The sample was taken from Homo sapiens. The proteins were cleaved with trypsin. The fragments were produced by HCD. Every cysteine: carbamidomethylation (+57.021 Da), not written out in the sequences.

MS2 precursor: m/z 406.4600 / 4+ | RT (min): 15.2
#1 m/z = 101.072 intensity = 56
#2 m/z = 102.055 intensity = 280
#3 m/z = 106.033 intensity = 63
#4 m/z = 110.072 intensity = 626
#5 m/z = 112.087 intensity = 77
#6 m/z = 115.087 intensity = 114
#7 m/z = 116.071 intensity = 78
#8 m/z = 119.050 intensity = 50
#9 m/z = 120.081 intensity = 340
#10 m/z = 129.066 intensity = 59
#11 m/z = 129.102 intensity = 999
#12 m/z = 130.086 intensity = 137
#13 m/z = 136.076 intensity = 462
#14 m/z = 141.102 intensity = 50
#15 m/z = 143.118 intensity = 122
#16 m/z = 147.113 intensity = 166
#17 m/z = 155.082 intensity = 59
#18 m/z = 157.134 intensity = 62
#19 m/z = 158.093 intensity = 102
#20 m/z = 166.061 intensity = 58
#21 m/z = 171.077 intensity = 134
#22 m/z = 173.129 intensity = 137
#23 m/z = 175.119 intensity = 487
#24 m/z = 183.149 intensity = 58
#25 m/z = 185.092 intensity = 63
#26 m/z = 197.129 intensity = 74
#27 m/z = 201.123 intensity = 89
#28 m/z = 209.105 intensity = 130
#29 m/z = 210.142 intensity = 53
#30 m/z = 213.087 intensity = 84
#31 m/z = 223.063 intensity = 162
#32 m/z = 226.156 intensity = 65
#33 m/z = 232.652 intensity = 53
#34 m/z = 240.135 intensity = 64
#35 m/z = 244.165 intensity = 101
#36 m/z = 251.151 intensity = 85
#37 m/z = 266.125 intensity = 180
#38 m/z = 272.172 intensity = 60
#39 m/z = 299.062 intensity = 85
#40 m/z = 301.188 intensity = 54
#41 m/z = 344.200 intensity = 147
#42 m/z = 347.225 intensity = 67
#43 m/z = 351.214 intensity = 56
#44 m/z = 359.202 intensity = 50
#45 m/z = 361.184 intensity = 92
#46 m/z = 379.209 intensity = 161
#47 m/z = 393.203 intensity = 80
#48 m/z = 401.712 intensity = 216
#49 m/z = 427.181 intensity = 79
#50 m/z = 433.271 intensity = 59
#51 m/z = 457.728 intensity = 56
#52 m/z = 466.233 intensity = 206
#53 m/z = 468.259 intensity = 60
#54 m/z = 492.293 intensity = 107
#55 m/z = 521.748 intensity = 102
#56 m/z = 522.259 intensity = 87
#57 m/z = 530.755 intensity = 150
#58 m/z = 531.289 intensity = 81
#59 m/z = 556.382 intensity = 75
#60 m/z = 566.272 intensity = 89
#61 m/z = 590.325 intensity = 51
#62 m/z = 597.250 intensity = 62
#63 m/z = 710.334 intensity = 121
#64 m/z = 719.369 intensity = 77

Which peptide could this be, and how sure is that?
AHGLLAEEN(+0.98)RGLGER [very strong]

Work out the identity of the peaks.
y1 +R	175.119
y3 +GE	361.184
y5 +GL	531.289
y6^2 +R	344.200
y7^2 +N(+0.98)	401.712
y8^2 +E	466.233
y9^2 +E	530.755
y10^2 +A	566.272
b2 +AH	209.105
b3 +G	266.125
b4 +L	379.209
b5 +L	492.293
y1-NH3	158.093
y7-NH3^2	393.203
y9-H2O^2	521.748
a4	351.214
E immonium	102.055
H immonium	110.072
R-NH3 immonium	112.087

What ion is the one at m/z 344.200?
Identity of m/z 344.200: y6^2 - the last 6 residues (RGLGER), charge 2+.

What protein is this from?
Nuclear mitotic apparatus protein 1 (NUMA1, Q14980), residues 1443 to 1457.

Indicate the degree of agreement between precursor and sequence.
Computed m/z 406.4616, giving -3.9 ppm error.

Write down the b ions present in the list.
b2, b3, b4 and b5.